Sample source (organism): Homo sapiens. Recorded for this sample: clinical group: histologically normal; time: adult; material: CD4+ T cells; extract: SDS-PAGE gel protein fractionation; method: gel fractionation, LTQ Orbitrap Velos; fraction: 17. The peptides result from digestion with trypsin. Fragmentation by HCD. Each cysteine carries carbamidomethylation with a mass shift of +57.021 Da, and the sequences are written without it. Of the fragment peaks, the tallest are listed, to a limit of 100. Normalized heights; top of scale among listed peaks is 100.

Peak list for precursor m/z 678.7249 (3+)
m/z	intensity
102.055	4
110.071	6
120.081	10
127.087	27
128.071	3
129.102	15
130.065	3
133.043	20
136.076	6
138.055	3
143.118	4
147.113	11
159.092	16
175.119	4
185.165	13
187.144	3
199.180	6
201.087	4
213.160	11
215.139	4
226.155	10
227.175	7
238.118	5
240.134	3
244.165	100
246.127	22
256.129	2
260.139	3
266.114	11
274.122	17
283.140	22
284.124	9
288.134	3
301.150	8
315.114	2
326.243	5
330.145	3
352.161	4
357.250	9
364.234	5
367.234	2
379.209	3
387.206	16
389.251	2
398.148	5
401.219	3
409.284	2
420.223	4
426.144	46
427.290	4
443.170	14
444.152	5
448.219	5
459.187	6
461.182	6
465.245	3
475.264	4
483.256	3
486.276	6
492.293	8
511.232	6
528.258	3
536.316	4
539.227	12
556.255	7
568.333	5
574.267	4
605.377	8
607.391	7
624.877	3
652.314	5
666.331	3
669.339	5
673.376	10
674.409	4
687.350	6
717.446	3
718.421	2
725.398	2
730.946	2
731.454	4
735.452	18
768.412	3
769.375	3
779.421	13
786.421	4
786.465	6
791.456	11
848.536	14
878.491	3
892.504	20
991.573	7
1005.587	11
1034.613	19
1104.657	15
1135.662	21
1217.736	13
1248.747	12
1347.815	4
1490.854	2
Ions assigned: immonium E 102.06, immonium H 110.07, y1-H2O 129.10, immonium C(cam) 133.04, y1 147.11, immonium W 159.09, y2-H2O 226.16, y2 244.17, b2-H2O 283.14, b2-NH3 284.12, b2 301.15, internal-ILV 326.24, y3 357.25, internal-HLI 364.23, internal-IQH 379.21, internal-CIL 387.21, internal-ITW 401.22, internal-LVIT 427.29, b3-H2O 443.17, b3-NH3 444.15, b3 461.18, internal-CILV 486.28, internal-IQHL 492.29, b4-H2O 556.26, y9 2+ 568.33, b4 574.27, y5 607.39, y10 2+ 624.88, b5-H2O 669.34, y11 2+ 674.41, b5 687.35, y6-NH3 718.42, y12 2+ 730.95, y6 735.45, b6-H2O 768.41, b6 786.42, y7 848.54, y8 1034.61, y9 1135.66, y10 1248.75, y11 1347.82
First choice: (+43.01)-EKCILVITWIQHLIPK
Est. probability: 99%
Mods: carbamylation on the N-terminus | Matched intensity: 51% | Cleavages seen: 13 of 15 | Protein's organism: Homo sapiens | Precursor neutral mass: 2033.153 Da | Order not shown by the fragments: E1-K2, H12-L13